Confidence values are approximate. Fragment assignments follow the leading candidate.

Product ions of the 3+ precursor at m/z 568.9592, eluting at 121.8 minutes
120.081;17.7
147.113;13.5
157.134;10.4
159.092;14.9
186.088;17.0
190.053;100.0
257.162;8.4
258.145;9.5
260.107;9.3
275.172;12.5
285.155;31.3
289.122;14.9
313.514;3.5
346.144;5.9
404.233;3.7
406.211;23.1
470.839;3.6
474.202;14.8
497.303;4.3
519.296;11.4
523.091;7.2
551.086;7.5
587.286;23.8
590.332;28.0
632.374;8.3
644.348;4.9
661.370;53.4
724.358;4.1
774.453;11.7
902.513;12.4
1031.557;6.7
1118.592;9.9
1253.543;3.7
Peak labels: {"y1": 147.113, "y2": 275.172, "y3": 406.211, "y4": 519.296, "y5": 590.332, "y6": 661.370, "y7": 774.453, "y9": 902.513, "y10": 1031.557, "y11": 1118.592, "b1": 190.053, "b2": 289.122, "b3": 346.144, "b4": 474.202, "b5": 587.286, "y2-H2O": 257.162, "y2-NH3": 258.145, "y6-NH3": 644.348, "internal GQ": 186.088, "internal MQ": 260.107, "internal VGQ": 285.155}
First choice: [Acetyl]-M[Oxidation]VGQLSEGAIAAIMQK 0.99
Error: -1.7 ppm
Cleavages seen: 14 of 15
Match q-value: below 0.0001
Neutral mass: 1703.856 Da
Residues whose order the peaks leave open: G8-A9

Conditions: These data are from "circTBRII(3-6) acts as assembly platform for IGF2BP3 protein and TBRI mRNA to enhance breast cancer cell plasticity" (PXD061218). Sample organism: Homo sapiens. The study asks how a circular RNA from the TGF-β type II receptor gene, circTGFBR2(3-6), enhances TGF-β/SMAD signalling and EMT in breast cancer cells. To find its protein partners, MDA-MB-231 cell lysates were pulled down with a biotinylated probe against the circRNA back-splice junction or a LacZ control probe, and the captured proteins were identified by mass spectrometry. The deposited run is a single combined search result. Sample details: strain: MDA-MB-231; material: cell lysate; extract: RNA pull-down with biotinylated antisense probe, on-bead tryptic digest. The proteins were cleaved with trypsin. Which instrument and fragmentation? Orbitrap Exploris 480 and HCD.